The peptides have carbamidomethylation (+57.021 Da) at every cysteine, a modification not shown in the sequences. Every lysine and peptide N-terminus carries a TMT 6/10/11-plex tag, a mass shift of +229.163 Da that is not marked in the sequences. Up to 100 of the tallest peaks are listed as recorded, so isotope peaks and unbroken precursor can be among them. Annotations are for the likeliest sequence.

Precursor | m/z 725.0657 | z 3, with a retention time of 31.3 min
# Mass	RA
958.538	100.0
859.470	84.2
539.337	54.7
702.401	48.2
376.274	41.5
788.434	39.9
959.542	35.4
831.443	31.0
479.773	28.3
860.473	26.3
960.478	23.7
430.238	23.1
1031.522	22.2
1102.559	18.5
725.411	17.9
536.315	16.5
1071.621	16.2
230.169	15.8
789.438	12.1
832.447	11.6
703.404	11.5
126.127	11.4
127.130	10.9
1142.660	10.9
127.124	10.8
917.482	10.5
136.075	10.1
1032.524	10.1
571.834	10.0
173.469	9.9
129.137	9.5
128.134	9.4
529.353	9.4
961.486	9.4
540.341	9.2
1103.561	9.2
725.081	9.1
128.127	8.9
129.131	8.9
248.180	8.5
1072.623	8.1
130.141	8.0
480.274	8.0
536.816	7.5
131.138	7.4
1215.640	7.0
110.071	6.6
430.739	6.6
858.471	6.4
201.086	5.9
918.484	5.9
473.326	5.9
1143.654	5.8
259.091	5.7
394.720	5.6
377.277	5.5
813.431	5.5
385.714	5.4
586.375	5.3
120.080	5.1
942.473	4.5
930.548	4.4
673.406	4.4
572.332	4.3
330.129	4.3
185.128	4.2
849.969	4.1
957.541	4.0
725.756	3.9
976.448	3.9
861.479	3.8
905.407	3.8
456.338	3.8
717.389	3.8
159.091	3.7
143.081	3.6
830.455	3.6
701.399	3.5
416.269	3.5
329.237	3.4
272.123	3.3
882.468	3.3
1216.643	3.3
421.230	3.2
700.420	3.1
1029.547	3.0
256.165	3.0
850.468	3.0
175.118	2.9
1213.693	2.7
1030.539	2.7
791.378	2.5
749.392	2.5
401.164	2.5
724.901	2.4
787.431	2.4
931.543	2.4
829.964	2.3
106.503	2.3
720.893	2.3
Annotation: 376.274 = y(1), 539.337 = y(2), 702.401 = y(3), 831.443 = y(4), 960.478 = y(5), 1031.522 = y(6), 1102.559 = y(7), 1215.640 = y(8), 329.237 = b(1), 416.269 = b(2), 529.353 = b(3), 586.375 = b(4), 673.406 = b(5), 788.434 = b(6), 859.470 = b(7), 958.538 = b(8), 1071.621 = b(9), 1142.660 = b(10), 1213.693 = b(11), 813.431 = y(4)-H2O, 942.473 = y(5)-H2O, 930.548 = a(8), 143.081 = internal AA, 185.128 = internal IA, 201.086 = internal AE, 256.165 = internal IAA, 259.091 = internal EE, 272.123 = internal AAE, 330.129 = internal AEE, 401.164 = internal AAEE, 136.075 = immonium Y, 230.169 = cleaved tag, 126.127 = tag reporter, 127.124 = tag reporter, 127.130 = tag reporter, 128.127 = tag reporter, 128.134 = tag reporter, 129.131 = tag reporter, 129.137 = tag reporter, 130.141 = tag reporter, 131.138 = tag reporter, 377.277 = y(1) M+1, 540.341 = y(2) M+1, 703.404 = y(3) M+1, 789.438 = b(6) M+1, 832.447 = y(4) M+1, 860.473 = b(7) M+1, 861.479 = b(7) M+2, 931.543 = a(8) M+1, 959.542 = b(8) M+1, 961.486 = y(5) M+1, 1032.524 = y(6) M+1, 1072.623 = b(9) M+1, 1103.561 = y(7) M+1, 1143.654 = b(10) M+1, 1216.643 = y(8) M+1
Putative peptide: VSIGSDAVIAAEEYYK [0.99]
PTMs: only the fixed ones; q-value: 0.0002; Residues the ladder does not order: none

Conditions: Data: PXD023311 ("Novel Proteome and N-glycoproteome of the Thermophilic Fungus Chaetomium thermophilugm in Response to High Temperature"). This sample is of Thermochaetoides thermophila origin. The study asks how the thermophilic fungus Chaetomium thermophilum adapts to high temperature. Mycelia grown for 3 days at the minimum, optimum and maximum growth temperatures (30, 50 and 55 °C) were compared by TMT-labelled quantitative proteomics and HILIC-enriched N-glycoproteomics. Protein cleavage by trypsin. Instrument: Q Exactive Plus, HCD.